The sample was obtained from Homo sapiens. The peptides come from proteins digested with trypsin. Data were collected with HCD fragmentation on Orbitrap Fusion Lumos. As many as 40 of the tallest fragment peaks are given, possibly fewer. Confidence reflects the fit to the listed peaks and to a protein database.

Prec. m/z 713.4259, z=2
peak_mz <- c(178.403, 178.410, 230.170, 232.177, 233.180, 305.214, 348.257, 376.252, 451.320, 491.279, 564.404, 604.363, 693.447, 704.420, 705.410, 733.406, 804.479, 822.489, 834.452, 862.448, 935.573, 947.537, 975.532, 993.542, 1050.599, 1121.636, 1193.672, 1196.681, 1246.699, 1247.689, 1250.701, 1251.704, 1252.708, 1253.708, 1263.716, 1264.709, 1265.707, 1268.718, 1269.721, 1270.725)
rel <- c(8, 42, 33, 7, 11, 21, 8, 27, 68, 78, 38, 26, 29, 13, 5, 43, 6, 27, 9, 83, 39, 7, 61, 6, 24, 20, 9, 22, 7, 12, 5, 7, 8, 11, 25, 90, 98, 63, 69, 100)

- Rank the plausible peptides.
  (tmtpro)-ADIEEIK(tmtpro)
Confidence: confident
Alternative assignments: nothing close

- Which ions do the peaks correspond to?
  {"451.320": "y1", "564.404": "y2", "693.447": "y3", "822.489": "y4", "935.573": "y5", "1050.599": "y6", "376.252": "b1", "491.279": "b2", "604.363": "b3", "733.406": "b4", "862.448": "b5", "975.532": "b6", "804.479": "y4-H2O", "348.257": "a1", "705.410": "a4", "834.452": "a5", "947.537": "a6", "704.420": "precursor-H2O++", "305.214": "cleaved tag"}